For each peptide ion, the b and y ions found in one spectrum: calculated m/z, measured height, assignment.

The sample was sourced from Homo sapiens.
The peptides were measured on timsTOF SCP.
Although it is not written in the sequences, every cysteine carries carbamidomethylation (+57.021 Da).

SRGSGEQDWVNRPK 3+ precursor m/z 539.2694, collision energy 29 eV
m=244.166;h=18 [y2] m=287.633;h=19 [b6^2+] m=301.162;h=17 [b3] m=307.193;h=16 [y5^2+]
m=351.662;h=8 [b7^2+] m=388.194;h=30 [b4] m=400.232;h=45 [y6^2+] m=400.267;h=29 [y3]
m=409.175;h=17 [b8^2+] m=445.215;h=22 [b5] m=457.746;h=21 [y7^2+] m=502.215;h=21 [b9^2+]
m=514.310;h=100 [y4] m=521.775;h=21 [y8^2+] m=574.258;h=75 [b6] m=608.771;h=17 [b11^2+]
m=613.378;h=28 [y5] m=658.323;h=17 [y11^2+] m=686.821;h=38 [b12^2+] m=686.834;h=4 [y12^2+]
m=702.317;h=31 [b7] m=799.457;h=26 [y6] m=817.344;h=44 [b8] m=914.484;h=16 [y7]
m=1003.423;h=18 [b9] m=1042.543;h=6 [y8] m=1102.491;h=9 [b10]

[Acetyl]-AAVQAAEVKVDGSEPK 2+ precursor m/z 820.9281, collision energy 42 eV
m=185.092;h=18 [b2] m=244.166;h=44 [y2] m=284.160;h=46 [b3] m=373.208;h=35 [y3]
m=412.219;h=87 [b4] m=460.240;h=27 [y4] m=483.256;h=100 [b5] m=517.262;h=88 [y5]
m=554.293;h=47 [b6] m=632.289;h=32 [y6] m=683.336;h=19 [b7] m=731.357;h=60 [y7]
m=782.404;h=12 [b8] m=859.452;h=56 [y8] m=910.499;h=10 [b9] m=958.520;h=55 [y9]
m=1009.568;h=5 [b10] m=1087.563;h=18 [y10] m=1124.595;h=13 [b11] m=1158.600;h=23 [y11]
m=1229.637;h=8 [y12] m=1268.648;h=6 [b13] m=1357.696;h=7 [y13] m=1397.691;h=15 [b14]

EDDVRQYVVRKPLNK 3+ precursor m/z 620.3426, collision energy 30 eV
m=360.104;h=21 [b3] m=374.240;h=47 [y3] m=453.701;h=82 [b7^2+] m=471.293;h=52 [y4]
m=503.235;h=100 [b8^2+] m=599.388;h=51 [y5] m=615.273;h=46 [b5] m=700.928;h=57 [y11^2+]
m=743.394;h=85 [b12^2+] m=755.489;h=15 [y6] m=799.936;h=47 [b13^2+] m=854.557;h=54 [y7]
m=856.958;h=82 [b14^2+] m=865.489;h=78 [y14^2+] m=906.395;h=59 [b7]